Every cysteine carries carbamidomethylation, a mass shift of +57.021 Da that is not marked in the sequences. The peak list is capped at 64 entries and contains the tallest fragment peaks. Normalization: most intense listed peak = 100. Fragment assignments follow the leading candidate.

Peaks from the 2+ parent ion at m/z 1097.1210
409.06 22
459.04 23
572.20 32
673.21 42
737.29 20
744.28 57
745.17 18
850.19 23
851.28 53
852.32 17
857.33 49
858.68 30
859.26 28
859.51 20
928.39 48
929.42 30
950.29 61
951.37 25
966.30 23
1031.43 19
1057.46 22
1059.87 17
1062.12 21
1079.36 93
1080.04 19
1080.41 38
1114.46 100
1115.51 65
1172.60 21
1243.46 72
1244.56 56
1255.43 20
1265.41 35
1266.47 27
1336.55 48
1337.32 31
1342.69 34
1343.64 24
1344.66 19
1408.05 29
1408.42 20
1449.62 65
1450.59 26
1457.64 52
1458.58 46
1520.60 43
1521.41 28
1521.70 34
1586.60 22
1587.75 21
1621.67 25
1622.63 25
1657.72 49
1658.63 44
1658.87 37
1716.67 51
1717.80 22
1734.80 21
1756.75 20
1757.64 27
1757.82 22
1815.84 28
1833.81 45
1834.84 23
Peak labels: {"459.04": "y4", "572.20": "y5", "673.21": "y6", "744.28": "y7", "857.33": "y8", "928.39": "y9", "1057.46": "y10", "1114.46": "y11", "1243.46": "y12", "1342.69": "y13", "1457.64": "y14", "1586.60": "y15", "1657.72": "y16", "1756.75": "y17", "851.28": "b8", "950.29": "b9", "1079.36": "b10", "1265.41": "b12", "1336.55": "b13", "1449.62": "b14", "1520.60": "b15", "1621.67": "b16", "1734.80": "b17", "1833.81": "b18", "1815.84": "b18-H2O", "409.06": "a4", "745.17": "y7+i", "852.32": "b8+i", "929.42": "y9+i", "951.37": "b9+i", "1115.51": "y11+i", "1244.56": "y12+i", "1266.47": "b12+i", "1343.64": "y13+i", "1450.59": "b14+i", "1458.58": "y14+i", "1521.41": "b15+i", "1587.75": "y15+i", "1622.63": "b16+i", "1658.63": "y16+i", "1757.64": "y17+i", "1834.84": "b18+i"}
Interpretation: PLLIVAEDVEGEALATLVVNK (98%)
Mods: none | Calculated mass: 2192.2304 Da | Precursor error: -1.3 ppm | Cleavages seen: 15 of 20 | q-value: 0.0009 | Measured neutral mass: 2192.227 Da

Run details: Sample: Rhizobium cf. leguminosarum. Cleavage enzyme: trypsin. Acquired on LTQ Orbitrap Elite with CID. Fragments were measured at unit resolution, so match them within 0.5 m/z.